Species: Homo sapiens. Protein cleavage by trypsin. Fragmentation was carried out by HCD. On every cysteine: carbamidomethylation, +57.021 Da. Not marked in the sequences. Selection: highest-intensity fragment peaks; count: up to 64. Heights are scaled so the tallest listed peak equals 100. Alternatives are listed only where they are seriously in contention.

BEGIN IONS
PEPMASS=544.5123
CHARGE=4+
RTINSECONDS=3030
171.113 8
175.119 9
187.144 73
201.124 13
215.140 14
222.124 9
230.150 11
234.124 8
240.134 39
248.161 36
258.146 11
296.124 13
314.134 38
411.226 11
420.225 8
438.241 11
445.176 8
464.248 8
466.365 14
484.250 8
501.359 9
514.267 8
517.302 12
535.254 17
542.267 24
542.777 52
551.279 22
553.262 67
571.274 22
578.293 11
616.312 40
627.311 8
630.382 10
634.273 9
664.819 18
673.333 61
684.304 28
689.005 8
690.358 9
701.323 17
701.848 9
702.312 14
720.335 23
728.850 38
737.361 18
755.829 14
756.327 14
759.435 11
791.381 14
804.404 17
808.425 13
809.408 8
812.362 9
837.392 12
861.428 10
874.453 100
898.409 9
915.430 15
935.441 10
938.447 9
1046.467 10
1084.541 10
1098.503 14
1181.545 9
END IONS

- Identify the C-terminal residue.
  K, lysine.

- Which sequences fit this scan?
  * EKPTDMQNFGLRTDMYTK (confident, 99%)

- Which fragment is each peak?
  553.26 -> b5-H2O; 673.33 -> y11++; 542.78 -> y9++; 616.31 -> y10++; 240.13 -> b2-H2O; 314.13 -> internal PTD; 728.85 -> y12-NH3++; 248.16 -> y2; 684.30 -> b6-H2O; 542.27 -> y4; 571.27 -> b5; 737.36 -> y12++; 664.82 -> y11-NH3++; 702.31 -> b6; 296.12 -> internal PTD-H2O; 438.24 -> b4-H2O; 258.15 -> b2; 230.15 -> a2; 411.23 -> y3; 1084.54 -> y9; 812.36 -> b7-H2O; 445.18 -> internal PTDM; 171.11 -> internal GL; 514.27 -> y8++